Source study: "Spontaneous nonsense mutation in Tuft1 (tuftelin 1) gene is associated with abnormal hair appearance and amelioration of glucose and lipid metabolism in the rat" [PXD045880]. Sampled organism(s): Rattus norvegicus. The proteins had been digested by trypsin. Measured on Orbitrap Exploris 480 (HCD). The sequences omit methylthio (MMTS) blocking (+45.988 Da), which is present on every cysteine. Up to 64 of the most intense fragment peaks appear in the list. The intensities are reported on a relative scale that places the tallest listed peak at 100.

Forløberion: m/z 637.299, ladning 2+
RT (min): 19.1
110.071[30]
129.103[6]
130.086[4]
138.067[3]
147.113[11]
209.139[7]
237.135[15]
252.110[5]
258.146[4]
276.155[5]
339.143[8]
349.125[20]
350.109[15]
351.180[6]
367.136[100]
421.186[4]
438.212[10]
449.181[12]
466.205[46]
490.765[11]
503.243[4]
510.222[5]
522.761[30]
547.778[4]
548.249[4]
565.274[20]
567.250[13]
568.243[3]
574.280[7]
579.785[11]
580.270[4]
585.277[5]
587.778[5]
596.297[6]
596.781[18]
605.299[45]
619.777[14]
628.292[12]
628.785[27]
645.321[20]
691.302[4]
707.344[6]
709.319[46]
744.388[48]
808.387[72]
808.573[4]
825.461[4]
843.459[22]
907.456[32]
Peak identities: {"y1 +K": 147.113, "y2 +E": 276.155, "y4 +SM[Oxidation]": 510.222, "y5 +G": 567.250, "y7 +AA": 709.319, "y8 +V": 808.387, "y9 +V": 907.456, "y10^2+ +H": 522.761, "y11^2+ +N": 579.785, "b3 +DNH": 367.136, "b4 +V": 466.205, "b5 +V": 565.274, "b7 +AA": 707.344, "y1-H2O": 129.103, "y1-NH3": 130.086, "y2-H2O": 258.146, "y5-CH4SO": 503.243, "y6-CH4SO": 574.280, "y7-CH4SO": 645.321, "y7-H2O": 691.302, "y8-CH4SO": 744.388, "y9-CH4SO": 843.459, "y10-CH4SO^2+": 490.765, "b3-H2O": 349.125, "b3-NH3": 350.109, "b4-NH3": 449.181, "b5-NH3": 548.249, "a3": 339.143, "a4": 438.212, "precursor-CH4SO^2+": 605.299, "precursor-H2O^2+": 628.292, "precursor-NH3^2+": 628.785, "int(HV-CO)": 209.139, "int(HV)": 237.135, "int(NH)": 252.110, "int(NHV)": 351.180, "immonium H": 110.071}
Peptide call: DNHVVAAGSM[Oxidation]EK (very high)
Modifications: oxidation on M10; Chemical formula: C51H84N16O20S; Calculated mass: 1272.5769 Da; Intensity explained: 91%; Protein: Nicotinate-nucleotide pyrophosphorylase [carboxylating] (Qprt, Q5I0M2); Organism: Rattus norvegicus; Measured neutral mass: 1272.583 Da